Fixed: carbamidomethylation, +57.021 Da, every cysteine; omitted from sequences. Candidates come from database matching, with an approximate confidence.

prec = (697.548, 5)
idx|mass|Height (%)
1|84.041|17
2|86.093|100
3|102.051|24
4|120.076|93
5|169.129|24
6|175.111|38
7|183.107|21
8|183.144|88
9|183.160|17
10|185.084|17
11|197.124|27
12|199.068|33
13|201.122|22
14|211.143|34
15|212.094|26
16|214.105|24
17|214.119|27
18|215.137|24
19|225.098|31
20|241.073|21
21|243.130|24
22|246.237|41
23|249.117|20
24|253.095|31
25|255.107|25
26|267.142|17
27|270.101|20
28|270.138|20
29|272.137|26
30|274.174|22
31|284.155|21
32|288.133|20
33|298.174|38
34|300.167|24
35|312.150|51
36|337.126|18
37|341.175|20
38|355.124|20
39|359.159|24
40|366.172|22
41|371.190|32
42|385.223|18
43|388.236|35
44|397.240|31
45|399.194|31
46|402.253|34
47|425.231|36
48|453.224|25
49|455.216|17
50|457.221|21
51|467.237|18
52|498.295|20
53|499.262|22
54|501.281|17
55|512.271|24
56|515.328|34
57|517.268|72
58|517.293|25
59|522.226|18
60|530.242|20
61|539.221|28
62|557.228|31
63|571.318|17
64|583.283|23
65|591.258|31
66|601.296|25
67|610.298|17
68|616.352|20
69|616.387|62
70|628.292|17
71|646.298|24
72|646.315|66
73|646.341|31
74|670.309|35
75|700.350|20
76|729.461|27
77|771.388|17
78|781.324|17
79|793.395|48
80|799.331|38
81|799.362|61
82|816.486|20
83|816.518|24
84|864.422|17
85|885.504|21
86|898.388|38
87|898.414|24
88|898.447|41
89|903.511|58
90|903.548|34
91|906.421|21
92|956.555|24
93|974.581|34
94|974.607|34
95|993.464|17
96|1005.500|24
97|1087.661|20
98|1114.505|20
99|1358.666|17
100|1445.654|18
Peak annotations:
214.12 b(2)
388.24 y(3)
499.26 y(4)-H2O
517.27 y(4)
646.32 y(5)
864.42 y(7)
993.46 y(8)
Possible peptides: {"VNPLSPVDLVIDHSVTVDRFGDDEAFEENVR": "about even"}
Precursor neutral mass: 3482.704 Da

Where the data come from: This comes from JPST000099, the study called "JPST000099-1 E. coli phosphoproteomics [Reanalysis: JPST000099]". The biological source of the sample is Escherichia coli. Sample details: extract: phosphopeptide enrichment. The sample was digested using trypsin. Acquired on TripleTOF 5600.